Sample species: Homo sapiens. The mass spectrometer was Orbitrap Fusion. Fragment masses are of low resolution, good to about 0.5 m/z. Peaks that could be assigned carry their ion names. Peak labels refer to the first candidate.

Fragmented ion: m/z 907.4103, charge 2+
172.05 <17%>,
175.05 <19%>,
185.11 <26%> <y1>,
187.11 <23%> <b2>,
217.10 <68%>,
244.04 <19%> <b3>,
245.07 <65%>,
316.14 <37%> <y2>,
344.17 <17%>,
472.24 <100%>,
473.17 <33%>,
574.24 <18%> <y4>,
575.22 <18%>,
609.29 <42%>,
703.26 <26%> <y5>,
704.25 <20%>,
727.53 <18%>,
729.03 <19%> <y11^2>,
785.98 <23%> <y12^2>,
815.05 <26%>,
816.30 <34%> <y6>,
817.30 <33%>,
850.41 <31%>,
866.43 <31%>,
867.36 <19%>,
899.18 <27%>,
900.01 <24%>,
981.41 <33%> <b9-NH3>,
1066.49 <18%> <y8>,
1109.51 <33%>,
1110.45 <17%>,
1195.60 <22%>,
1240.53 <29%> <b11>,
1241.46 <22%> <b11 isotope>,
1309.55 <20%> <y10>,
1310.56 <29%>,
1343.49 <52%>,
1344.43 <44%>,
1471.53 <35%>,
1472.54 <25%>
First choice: DAGNFDQNK(+8.01)LEEEMR(+10.01)
Confidence in the match: 99%
Also possible: none
Chemical formula: C61[13C]12H114N16[15N]6O29S | Precursor error: -0.4 ppm | Matched intensity: 29% | Protein: Probable ATP-dependent RNA helicase DDX46 (DDX46, Q7L014) | Location: 147-161 | Species: Homo sapiens | Measured neutral mass: 1812.806 Da